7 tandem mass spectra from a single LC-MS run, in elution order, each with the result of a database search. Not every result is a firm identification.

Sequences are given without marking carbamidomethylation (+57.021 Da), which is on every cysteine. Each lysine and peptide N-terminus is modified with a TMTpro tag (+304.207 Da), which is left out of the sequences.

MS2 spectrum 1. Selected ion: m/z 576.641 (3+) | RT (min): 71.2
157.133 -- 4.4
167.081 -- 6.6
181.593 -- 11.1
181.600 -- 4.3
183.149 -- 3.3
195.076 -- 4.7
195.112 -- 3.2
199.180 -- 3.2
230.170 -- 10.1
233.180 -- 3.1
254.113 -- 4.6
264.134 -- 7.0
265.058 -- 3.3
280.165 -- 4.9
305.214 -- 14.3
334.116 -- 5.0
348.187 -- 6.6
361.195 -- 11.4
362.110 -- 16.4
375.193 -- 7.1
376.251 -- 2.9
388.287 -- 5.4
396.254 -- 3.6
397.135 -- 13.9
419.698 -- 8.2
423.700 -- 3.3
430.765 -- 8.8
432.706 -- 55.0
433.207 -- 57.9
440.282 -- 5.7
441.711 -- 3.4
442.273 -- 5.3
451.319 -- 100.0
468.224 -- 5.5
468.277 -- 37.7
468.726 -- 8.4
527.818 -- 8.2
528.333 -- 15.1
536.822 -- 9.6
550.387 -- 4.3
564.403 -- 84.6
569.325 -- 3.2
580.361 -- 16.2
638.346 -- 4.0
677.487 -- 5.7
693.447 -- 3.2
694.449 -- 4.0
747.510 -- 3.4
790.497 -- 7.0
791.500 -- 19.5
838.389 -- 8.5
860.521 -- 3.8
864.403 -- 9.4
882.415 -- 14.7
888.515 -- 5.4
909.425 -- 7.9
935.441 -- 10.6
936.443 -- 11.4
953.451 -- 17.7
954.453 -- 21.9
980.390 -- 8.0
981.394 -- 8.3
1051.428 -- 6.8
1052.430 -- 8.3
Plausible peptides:
1. YTS[Phospho]EDAILK [high, 98%]
Backbone bonds with an ion: 6 of 8; Neutral mass: 1726.901 Da
Peak annotations: 305.214 = tag ion | 440.282 = a1 | 451.319 = y1 | 468.277 = b1 | 564.403 = y2 | 569.325 = b2 | 638.346 = b3-98 | 677.487 = y3 | 882.415 = b5-98 | 953.451 = b6-98 | 980.390 = b5 | 981.394 = b5 isotope | 1051.428 = b6 | 1052.430 = b6 isotope

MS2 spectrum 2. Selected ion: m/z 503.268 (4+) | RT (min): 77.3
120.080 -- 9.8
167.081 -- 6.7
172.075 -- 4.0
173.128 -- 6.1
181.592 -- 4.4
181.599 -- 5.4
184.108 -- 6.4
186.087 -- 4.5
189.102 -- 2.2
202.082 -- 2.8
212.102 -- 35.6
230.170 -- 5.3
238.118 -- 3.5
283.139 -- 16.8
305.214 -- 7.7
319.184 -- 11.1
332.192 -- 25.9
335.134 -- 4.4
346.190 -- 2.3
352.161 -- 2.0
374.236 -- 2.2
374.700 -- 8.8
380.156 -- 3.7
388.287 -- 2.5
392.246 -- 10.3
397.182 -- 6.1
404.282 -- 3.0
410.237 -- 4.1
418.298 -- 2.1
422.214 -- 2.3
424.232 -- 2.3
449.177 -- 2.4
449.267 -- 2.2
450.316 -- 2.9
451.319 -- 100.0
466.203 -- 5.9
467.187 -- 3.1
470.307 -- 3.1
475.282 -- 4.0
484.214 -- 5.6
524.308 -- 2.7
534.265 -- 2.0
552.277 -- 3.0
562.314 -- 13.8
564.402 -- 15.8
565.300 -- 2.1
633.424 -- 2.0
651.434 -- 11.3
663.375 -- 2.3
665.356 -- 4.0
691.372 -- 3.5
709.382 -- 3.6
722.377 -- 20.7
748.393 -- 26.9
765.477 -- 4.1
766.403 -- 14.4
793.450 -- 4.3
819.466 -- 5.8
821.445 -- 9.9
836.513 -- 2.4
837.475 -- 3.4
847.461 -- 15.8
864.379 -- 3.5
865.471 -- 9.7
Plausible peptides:
1. STS[Phospho]FGVPNANSIK [low, 50%]
2. ST[Phospho]SFGVPNANSIK [low, 45%]
Neutral mass: 2009.043 Da
Peak annotations (best match): 120.080 = immonium F | 283.139 = internal PNA | 305.214 = tag ion | 374.236 = y4-18^2 | 392.246 = b1 | 397.182 = internal PNAN | 451.319 = y1 | 475.282 = b2-18 | 484.214 = internal PNANS | 524.308 = y7^2 | 562.314 = b3-98 | 564.402 = y2 | 633.424 = y3-18 | 651.434 = y3 | 709.382 = b4-98 | 765.477 = y4 | 766.403 = b5-98 | 836.513 = y5 | 864.379 = b5 | 865.471 = b6-98

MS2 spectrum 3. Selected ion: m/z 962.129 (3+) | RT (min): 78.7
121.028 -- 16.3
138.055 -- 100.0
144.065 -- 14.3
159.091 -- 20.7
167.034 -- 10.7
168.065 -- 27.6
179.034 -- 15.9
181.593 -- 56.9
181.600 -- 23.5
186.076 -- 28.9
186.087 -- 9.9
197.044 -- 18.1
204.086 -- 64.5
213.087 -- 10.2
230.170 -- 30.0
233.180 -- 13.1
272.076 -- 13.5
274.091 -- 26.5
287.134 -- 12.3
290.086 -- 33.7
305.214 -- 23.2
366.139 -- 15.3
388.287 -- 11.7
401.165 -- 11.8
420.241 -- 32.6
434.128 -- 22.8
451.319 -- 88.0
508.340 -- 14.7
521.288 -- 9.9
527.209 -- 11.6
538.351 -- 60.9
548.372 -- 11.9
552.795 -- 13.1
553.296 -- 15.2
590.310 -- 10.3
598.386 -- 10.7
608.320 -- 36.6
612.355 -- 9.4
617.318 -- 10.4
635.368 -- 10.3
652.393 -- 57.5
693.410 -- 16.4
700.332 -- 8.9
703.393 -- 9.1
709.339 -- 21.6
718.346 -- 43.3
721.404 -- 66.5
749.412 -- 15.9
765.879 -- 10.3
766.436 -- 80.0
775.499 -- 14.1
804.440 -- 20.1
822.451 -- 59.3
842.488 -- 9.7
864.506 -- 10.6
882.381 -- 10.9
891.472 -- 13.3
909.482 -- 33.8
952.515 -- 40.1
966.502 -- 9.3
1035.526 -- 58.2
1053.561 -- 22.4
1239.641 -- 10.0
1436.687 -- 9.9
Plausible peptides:
1. DTSLTSGS[Phospho]PTSDLGQTWNNSK [fairly high, 95%]
Backbone bonds with an ion: 13 of 20; Neutral mass: 2883.365 Da
Peak annotations: 159.091 = immonium W | 186.087 = internal GQ | 287.134 = internal GQT | 305.214 = tag ion | 401.165 = internal PTSD | 420.241 = b1 | 451.319 = y1 | 521.288 = b2 | 538.351 = y2 | 590.310 = b3-18 | 608.320 = b3 | 635.368 = y3-17 | 652.393 = y3 | 693.410 = a4 | 703.393 = b4-18 | 721.404 = b4 | 749.412 = y4-17 | 766.436 = y4 | 804.440 = b5-18 | 822.451 = b5 | 891.472 = b6-18 | 909.482 = b6 | 952.515 = y5 | 966.502 = b7 | 1035.526 = b8-98 | 1053.561 = y6

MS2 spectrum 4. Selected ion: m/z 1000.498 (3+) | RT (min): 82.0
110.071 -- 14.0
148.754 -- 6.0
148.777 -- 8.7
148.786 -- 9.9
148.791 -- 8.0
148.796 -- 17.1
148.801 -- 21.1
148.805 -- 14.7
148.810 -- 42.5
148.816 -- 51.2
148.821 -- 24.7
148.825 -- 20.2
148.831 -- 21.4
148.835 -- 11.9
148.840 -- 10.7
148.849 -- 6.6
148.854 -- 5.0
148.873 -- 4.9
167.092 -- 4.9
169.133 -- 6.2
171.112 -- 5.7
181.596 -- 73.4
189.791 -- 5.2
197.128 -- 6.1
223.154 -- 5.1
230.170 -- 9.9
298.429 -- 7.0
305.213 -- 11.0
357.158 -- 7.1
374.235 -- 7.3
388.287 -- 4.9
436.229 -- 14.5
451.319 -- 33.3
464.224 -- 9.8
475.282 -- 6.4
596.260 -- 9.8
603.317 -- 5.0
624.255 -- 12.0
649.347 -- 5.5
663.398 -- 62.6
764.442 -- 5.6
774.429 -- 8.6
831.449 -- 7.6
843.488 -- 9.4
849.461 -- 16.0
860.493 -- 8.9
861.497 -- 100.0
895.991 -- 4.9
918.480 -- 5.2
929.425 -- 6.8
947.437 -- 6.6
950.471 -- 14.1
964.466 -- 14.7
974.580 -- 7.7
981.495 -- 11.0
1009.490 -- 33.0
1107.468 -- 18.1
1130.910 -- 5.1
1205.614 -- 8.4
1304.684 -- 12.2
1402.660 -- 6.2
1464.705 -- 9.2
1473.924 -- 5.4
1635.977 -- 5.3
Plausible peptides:
1. S[Phospho]TSSSLCPVVCPTAGHIPTPDK [medium, 75%]
2. STSS[Phospho]SLCPVVCPTAGHIPTPDK [very low, 10%]
3. STS[Phospho]SSLCPVVCPTAGHIPTPDK [very low, 5%]
Neutral mass: 2998.472 Da
Peak annotations (best match): 110.071 = immonium H | 305.213 = tag ion | 357.158 = internal CPV | 451.319 = y1 | 464.224 = internal PTAGH | 475.282 = b2-98 | 649.347 = b4-98 | 663.398 = y3 | 764.442 = y4 | 843.488 = y5-18 | 849.461 = b6-98 | 861.497 = y5 | 929.425 = b6-18 | 947.437 = b6 | 964.466 = b16-98^2 | 974.580 = y6 | 1009.490 = b7-98 | 1107.468 = b7 | 1205.614 = b9-98 | 1304.684 = b10-98 | 1402.660 = b10 | 1464.705 = b11-98

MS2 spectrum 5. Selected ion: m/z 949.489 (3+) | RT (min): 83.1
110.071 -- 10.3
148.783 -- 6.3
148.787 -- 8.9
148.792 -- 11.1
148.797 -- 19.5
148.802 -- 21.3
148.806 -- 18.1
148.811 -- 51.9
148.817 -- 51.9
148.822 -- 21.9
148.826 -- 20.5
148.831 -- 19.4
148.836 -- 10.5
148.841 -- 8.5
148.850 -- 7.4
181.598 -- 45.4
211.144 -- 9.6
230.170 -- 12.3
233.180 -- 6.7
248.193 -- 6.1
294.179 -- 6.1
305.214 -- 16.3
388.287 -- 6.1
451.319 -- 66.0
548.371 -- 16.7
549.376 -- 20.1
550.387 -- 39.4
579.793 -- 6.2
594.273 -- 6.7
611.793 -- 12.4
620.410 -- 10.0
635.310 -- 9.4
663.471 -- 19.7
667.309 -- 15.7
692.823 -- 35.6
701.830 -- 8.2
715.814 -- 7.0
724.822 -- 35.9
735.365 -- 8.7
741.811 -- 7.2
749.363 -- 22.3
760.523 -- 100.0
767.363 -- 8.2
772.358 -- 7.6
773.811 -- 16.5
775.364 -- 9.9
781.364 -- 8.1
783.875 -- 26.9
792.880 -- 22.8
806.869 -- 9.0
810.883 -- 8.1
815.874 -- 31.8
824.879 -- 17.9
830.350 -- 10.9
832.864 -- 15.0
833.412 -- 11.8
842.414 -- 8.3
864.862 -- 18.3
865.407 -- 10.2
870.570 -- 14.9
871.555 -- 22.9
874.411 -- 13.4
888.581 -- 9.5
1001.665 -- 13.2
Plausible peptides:
1. STS[Phospho]SAM[Oxidation]GGSHQDLSVIQPIVK [very low, 35%]
2. STSS[Phospho]AM[Oxidation]GGSHQDLSVIQPIVK [very low, 25%]
3. S[Phospho]TSSAM[Oxidation]GGSHQDLSVIQPIVK [very low, 20%]
4. ST[Phospho]SSAM[Oxidation]GGSHQDLSVIQPIVK [very low, 15%]
Neutral mass: 2845.445 Da
Peak annotations (best match): 110.071 = immonium H | 305.214 = tag ion | 451.319 = y1 | 550.387 = y2 | 663.471 = y3 | 667.309 = b11-98^2 | 724.822 = b12-98^2 | 760.523 = y4 | 773.811 = b12^2 | 781.364 = b13-98^2 | 824.879 = b14-98^2 | 830.350 = b13^2 | 864.862 = b14-18^2 | 871.555 = y5-17 | 874.411 = b15-98^2 | 888.581 = y5 | 1001.665 = y6

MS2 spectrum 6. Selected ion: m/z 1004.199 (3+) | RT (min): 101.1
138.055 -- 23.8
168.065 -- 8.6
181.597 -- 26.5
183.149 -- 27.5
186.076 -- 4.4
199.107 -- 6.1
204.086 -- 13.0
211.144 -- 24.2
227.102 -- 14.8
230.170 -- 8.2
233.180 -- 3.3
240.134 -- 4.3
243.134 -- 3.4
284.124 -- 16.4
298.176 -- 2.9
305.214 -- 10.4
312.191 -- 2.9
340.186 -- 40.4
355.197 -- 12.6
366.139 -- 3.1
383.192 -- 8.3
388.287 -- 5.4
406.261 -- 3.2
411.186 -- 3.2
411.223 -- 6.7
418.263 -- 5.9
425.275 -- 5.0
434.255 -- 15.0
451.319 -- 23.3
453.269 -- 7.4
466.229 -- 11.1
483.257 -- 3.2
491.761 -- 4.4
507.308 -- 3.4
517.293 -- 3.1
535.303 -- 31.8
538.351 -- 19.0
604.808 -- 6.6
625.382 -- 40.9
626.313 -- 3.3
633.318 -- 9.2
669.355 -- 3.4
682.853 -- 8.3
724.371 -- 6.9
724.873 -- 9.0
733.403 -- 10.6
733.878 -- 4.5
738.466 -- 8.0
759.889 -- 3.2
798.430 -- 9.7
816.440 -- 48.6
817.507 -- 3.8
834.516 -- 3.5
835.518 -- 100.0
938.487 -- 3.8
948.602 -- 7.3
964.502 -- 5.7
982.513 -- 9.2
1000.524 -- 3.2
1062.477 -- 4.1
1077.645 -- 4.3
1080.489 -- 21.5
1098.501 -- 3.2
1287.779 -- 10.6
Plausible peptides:
1. ETPTT[Phospho]PSPEGVTAAPLEIPISSK [fairly high, 90%]
2. ETPTTPS[Phospho]PEGVTAAPLEIPISSK [very low, 5%]
Backbone bonds with an ion: 12 of 22; Neutral mass: 3009.575 Da
Peak annotations (best match): 183.149 = internal PL-28 | 199.107 = internal TP | 211.144 = internal PL | 227.102 = internal PE | 240.134 = internal AAP | 243.134 = internal LE | 284.124 = internal PEG | 298.176 = internal PIS | 305.214 = tag ion | 340.186 = internal PLE | 383.192 = internal PEGV | 406.261 = a1 | 411.186 = internal PSPE | 411.223 = internal APLE | 418.263 = y5^2 | 434.255 = b1 | 451.319 = y1 | 453.269 = internal PLEI | 507.308 = a2 | 517.293 = b2-18 | 535.303 = b2 | 538.351 = y2 | 625.382 = y3 | 733.403 = b4 | 738.466 = y4 | 816.440 = b5-98 | 817.507 = y5-18 | 835.518 = y5 | 948.602 = y6 | 1000.524 = b7-98 | 1077.645 = y7 | 1080.489 = b7-18 | 1098.501 = b7 | 1287.779 = y9

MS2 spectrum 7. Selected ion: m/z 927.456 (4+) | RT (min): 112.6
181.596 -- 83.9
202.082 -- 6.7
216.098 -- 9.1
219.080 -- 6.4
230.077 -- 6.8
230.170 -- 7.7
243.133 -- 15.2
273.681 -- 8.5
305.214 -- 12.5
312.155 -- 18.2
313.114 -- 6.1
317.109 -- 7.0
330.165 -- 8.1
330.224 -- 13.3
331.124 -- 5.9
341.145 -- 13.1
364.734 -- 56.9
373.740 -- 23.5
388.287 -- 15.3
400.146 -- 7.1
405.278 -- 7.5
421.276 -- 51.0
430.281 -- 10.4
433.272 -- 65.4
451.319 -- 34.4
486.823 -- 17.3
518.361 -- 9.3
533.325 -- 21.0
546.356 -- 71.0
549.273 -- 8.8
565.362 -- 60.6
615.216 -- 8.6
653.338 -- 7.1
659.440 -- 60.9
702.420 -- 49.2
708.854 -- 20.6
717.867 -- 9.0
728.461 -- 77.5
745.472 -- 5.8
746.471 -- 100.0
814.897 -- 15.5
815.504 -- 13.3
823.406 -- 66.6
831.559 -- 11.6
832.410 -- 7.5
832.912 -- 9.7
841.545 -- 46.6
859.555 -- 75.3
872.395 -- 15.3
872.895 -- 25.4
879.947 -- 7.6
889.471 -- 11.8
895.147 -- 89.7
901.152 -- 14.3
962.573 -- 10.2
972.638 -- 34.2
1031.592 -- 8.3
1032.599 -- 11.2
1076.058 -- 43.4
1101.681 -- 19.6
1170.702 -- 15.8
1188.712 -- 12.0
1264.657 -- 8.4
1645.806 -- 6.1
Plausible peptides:
1. QIISILESMSNDTNLPDQCNS[Phospho]FLHNK [high, 99%]
Backbone bonds with an ion: 14 of 25; Neutral mass: 3705.795 Da
Peak annotations: 202.082 = internal SN | 216.098 = internal TN | 219.080 = internal SM | 230.077 = internal ND | 243.133 = internal LE | 305.214 = tag ion | 312.155 = internal LES-18 | 313.114 = internal NDT-18 | 317.109 = internal SND | 330.165 = internal LES | 331.124 = internal NDT | 341.145 = internal PDQ | 405.278 = a1 | 433.272 = b1 | 451.319 = y1 | 518.361 = a2 | 546.356 = b2 | 565.362 = y2 | 615.216 = internal PDQCN | 653.338 = y8-98^2 | 659.440 = b3 | 702.420 = y3 | 728.461 = b4-18 | 746.471 = b4 | 815.504 = y4 | 823.406 = y11-98^2 | 831.559 = a5 | 841.545 = b5-18 | 859.555 = b5 | 872.395 = y11^2 | 872.895 = y11^2 isotope | 879.947 = y12-98^2 | 962.573 = y5 | 972.638 = b6 | 1031.592 = y6-98 | 1101.681 = b7 | 1170.702 = b8-18 | 1188.712 = b8 | 1645.806 = y11-98

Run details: Biological source: Mus musculus. Conditions of this sample: strain: Collaborative Cross strains (mixed in multiplex); material: heart; treatment: fasted 6 hours; extract: Fe-NTA phosphopeptide enrichment; multiplexed samples: male and female mice of 58 Collaborative Cross strains plus pooled reference. Protease used: trypsin. Fragmentation was carried out by HCD.